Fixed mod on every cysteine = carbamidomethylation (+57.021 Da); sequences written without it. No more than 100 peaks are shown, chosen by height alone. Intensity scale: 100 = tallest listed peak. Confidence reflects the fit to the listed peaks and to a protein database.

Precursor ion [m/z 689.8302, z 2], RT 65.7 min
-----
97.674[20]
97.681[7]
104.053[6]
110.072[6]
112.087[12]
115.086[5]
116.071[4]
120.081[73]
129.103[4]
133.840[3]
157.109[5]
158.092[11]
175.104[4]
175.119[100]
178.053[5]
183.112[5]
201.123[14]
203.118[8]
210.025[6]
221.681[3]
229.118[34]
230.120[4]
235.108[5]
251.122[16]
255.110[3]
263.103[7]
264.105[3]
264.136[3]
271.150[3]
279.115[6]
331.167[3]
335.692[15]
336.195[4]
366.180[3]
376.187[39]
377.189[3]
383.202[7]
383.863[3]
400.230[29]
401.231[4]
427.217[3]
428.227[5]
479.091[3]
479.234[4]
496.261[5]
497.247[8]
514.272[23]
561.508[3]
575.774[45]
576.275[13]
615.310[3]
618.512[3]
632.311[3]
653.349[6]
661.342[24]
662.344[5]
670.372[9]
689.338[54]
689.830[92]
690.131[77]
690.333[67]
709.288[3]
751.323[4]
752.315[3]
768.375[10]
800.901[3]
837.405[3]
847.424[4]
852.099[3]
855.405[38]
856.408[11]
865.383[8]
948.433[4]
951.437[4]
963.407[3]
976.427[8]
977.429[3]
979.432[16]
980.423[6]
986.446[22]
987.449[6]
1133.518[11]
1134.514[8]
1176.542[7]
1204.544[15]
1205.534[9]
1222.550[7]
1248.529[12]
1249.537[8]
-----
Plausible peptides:
- IDFMSDRNPQR	near certain, 99%
Modified residues: none | Formula: C57H91N19O19S | Calculated monoisotopic mass: 1377.6459 Da | Backbone bonds with an ion: 6 of 10 | Protein's organism: Leishmania tarentolae | Residues whose order the peaks leave open: I1-D2, M4-D6, P9-Q10
Assigned peaks: 175.119 y1 | 689.830 precursor++ | 120.081 imm(F) | 690.333 precursor++ M+1 | 575.774 y9++ | 376.187 b3 | 855.405 y7-NH3 | 229.118 b2 | 400.230 y3 | 514.272 y4 | 986.446 y8-NH3 | 251.122 internal FM-CO | 979.432 b8 | 335.692 y5++ | 1204.544 b10 | 201.123 a2 | 576.275 y9++ M+1 | 112.087 imm(R-NH3) | 1248.529 y10-NH3 | 856.408 y7-NH3 M+1 | 1133.518 y9-NH3 | 158.092 y1-NH3 | 768.375 y6-NH3 | 670.372 y5 | 865.383 b7 | 1249.537 y10-NH3 M+1 | 1134.514 y9-NH3 M+1 | 497.247 y4-NH3 | 383.202 y3-NH3 | 1176.542 a10 | 263.103 internal DF | 279.115 internal FM | 653.349 y5-NH3 | 104.053 imm(M) | 987.449 y8-NH3 M+1 | 235.108 internal DF-CO | 157.109 y1-H2O | 496.261 y4-H2O | 401.231 y3 M+1 | 230.120 b2 M+1 | 336.195 y5++ M+1 | 951.437 a8 | 377.189 b3 M+1 | 709.288 b6 | 271.150 internal RN | 264.105 internal DF M+1

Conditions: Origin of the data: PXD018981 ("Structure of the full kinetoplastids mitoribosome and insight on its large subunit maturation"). Species in the dataset: Leishmania tarentolae and Trypanosoma cruzi cruzi. Protease for the digest: trypsin. Spectra were acquired by HCD fragmentation; the instrument was Q Exactive.